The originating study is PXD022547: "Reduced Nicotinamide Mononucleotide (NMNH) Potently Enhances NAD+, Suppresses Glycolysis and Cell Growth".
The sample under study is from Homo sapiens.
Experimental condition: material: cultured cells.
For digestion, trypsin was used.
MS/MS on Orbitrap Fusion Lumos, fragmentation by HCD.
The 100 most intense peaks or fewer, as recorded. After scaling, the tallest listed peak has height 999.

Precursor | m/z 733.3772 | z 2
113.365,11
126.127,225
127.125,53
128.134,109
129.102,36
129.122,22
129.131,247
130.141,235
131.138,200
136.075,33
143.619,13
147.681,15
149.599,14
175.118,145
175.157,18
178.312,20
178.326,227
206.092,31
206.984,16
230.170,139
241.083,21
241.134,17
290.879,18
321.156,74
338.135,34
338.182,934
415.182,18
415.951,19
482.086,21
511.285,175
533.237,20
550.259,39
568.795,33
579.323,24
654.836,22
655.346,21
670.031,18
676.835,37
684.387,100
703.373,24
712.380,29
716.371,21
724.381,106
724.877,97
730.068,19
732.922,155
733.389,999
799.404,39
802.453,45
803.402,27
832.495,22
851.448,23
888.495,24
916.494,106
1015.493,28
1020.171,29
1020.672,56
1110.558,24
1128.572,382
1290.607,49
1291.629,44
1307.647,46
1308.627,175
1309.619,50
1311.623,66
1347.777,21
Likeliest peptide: ISEDK(+229.16)NPDYR - very high, 99%
Intensity explained: 59%
Protein: Junction plakoglobin (JUP, P14923)
Location: 652-661
Taxon: Homo sapiens
Observed mass: 1464.740 Da
Peak labels:
- y_1, 175.118
- y_2, 338.182
- y_4, 550.259
- y_6++, 511.285
- y_7++, 568.795
- y_9++, 676.835
- b_5, 802.453
- b_6, 916.494
- b_8, 1128.572
- b_9, 1291.629
- y_2-NH3, 321.156
- y_4-NH3, 533.237
- b_8-H2O, 1110.558
- a_6, 888.495
- precursor-H2O++, 724.381
- internal DK(+229.16)NP, 684.387
- internal EDK(+229.16)N, 716.371
- immonium Y, 136.075
- intact tag, 230.170
- tag reporter, 126.127
- tag reporter, 127.125
- tag reporter, 128.134
- tag reporter, 129.131
- tag reporter, 130.141
- tag reporter, 131.138
- precursor-H2O++ isotope, 724.877